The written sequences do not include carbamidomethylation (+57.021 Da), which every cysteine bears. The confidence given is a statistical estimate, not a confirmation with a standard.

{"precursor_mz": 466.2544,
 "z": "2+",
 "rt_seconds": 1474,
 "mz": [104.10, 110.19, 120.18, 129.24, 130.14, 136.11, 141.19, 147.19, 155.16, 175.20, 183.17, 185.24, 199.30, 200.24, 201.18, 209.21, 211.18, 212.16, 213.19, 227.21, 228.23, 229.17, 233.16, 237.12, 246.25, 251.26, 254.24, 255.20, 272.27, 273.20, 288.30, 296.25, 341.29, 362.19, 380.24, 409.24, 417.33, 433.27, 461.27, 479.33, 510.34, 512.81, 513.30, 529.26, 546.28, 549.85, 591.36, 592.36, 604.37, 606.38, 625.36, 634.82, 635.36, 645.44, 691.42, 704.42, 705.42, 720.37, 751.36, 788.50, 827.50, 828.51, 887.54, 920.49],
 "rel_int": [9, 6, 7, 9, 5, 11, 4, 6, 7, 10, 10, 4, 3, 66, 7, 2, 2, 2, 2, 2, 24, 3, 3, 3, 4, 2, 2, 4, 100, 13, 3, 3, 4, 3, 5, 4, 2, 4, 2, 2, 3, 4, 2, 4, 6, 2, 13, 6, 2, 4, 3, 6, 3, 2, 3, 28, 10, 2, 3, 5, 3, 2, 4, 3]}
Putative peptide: NIIGFDPR
Probability correct: 99%
Modified residues: none | Elemental formula: C42H66N12O12 | Calculated monoisotopic mass: 930.4923 Da | Cleavages seen: 4 of 7 | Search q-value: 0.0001 | Source protein: Oxidoreductase domain protein (Nmar_0153, A9A1T0) | Position in protein: 26-33 | Precursor neutral mass: 930.494 Da
Fragment ions:
  272.27 y2
  200.24 a2
  704.42 y6
  228.23 b2
  591.36 y5
  705.42 y6 M+1
  175.20 y1
  120.18 imm(F)
  592.36 y5 M+1
  380.24 b4-H2O
  255.20 y2-NH3
  341.29 b3
  296.25 y5^2+
  254.24 y2-H2O
  211.18 b2-NH3

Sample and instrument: Material from Nitrosopumilus maritimus SCM1 was analysed. Recorded for this sample: strain: SCM1; material: whole cells; medium: trace metal clean medium with 1 mM ammonia. Protease used: trypsin. MS/MS acquired on Orbitrap Fusion. The fragment scans are low resolution (about ±0.5 m/z).